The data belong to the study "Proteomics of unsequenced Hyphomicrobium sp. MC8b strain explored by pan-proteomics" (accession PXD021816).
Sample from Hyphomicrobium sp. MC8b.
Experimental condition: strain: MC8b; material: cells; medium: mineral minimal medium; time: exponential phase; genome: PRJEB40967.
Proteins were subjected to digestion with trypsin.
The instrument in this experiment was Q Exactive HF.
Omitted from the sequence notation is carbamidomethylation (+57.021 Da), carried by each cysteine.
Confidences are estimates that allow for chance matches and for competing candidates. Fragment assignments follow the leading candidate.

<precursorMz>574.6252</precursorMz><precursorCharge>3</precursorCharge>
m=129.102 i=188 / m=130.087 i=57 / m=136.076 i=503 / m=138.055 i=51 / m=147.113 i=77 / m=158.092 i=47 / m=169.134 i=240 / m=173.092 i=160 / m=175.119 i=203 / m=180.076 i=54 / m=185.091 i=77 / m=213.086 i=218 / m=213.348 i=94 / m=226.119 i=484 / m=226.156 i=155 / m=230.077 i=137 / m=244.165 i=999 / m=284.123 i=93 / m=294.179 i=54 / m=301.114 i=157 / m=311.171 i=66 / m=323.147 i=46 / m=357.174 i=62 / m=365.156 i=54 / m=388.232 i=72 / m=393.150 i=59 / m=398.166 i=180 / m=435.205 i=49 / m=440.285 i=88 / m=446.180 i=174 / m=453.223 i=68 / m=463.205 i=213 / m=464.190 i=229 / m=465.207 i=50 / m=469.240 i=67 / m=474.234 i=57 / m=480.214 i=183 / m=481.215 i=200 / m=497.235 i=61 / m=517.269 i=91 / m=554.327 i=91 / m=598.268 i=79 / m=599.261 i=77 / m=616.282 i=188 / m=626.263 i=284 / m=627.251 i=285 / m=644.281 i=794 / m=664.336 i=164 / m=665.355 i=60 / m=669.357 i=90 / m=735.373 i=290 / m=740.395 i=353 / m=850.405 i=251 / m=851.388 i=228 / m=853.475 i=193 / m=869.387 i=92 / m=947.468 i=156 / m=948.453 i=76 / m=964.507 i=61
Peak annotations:
147.113: y1
244.165: y2
440.285: y4
554.327: y5
669.357: y6
740.395: y7
853.475: y8
323.147: b3
481.215: b5
644.281: b6
869.387: b8
435.205: b8++
129.102: y1-H2O
130.087: y1-NH3
226.156: y2-H2O
964.507: y9-NH3
393.150: b4-NH3
463.205: b5-H2O
464.190: b5-NH3
626.263: b6-H2O
627.251: b6-NH3
851.388: b8-H2O
158.092: a2
453.223: a5
616.282: a6
226.119: internal PQ
230.077: internal DN
294.179: internal PVP
301.114: internal ADN
311.171: internal NPV
398.166: internal ADNP
136.076: imm Y
Peptide candidates: {"QGHSAYPQIADNPVPK": "65%", "QGHSAYPQLADNPVPK": "35%"}
Neutral mass: 1720.854 Da